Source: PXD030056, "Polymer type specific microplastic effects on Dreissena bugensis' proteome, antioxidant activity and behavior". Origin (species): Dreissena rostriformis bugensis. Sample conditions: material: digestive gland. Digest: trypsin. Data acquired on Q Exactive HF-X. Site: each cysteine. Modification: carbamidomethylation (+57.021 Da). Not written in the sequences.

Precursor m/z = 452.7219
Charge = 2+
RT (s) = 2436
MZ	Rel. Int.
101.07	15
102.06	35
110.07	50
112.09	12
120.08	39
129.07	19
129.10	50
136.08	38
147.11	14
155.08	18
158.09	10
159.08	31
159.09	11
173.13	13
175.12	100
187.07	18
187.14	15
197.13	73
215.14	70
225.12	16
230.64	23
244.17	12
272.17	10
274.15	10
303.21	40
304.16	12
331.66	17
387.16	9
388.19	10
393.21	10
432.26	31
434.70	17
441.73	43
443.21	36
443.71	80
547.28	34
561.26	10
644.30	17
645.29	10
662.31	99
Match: EIDDEKR
Est. probability: 0.99
Modified residues: none
Formula: C36H61N11O16
Theoretical neutral mass: 903.4298 Da
Share of listed intensity explained: 42%
Bond coverage: 5 of 6
Neutral mass: 903.429 Da
Termini: one end was not made by the enzyme
Order not fixed by the main ion series: E1-I2
Fragment assignments: 102.06 is a1, 112.09 is Imm-R-NH3, 158.09 is y1-NH3, 175.12 is y1, 215.14 is a2, 225.12 is b2-H2O, 274.15 is y4++, 303.21 is y2, 331.66 is y5++, 432.26 is y3, 547.28 is y4, 644.30 is y5-H2O, 662.31 is y5